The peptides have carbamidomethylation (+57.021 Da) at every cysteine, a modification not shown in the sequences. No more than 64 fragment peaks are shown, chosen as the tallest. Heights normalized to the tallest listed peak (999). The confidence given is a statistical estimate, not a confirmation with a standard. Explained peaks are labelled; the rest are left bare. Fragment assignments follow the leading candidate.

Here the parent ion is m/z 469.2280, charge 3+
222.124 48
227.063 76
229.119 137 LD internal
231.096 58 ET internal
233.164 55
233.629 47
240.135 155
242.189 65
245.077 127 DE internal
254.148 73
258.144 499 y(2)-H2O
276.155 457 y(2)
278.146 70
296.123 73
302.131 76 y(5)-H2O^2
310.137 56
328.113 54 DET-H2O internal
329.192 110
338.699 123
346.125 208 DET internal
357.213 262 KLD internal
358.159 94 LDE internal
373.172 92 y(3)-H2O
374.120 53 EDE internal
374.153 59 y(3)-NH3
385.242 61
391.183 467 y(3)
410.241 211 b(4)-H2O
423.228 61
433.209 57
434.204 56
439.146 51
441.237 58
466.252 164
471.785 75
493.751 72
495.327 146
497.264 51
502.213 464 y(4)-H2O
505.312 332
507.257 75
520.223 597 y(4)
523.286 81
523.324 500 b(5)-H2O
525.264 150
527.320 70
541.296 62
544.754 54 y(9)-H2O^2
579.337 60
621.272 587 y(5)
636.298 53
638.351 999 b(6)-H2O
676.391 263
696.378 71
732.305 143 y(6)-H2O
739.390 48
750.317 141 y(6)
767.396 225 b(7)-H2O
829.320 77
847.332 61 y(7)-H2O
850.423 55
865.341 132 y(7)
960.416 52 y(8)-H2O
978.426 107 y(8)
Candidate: EGLKLDETEDEK
Confidence in the match: almost certain, 99%
Formula: C58H96N14O26; Calculated monoisotopic mass: 1404.6620 Da; Mass error: +0.1 ppm; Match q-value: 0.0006; Residues whose order the peaks leave open: E1-K4, E11-K12

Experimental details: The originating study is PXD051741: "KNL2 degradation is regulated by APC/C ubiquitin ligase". The origin of the sample is Arabidopsis thaliana. Digest: trypsin. Acquired on maXis.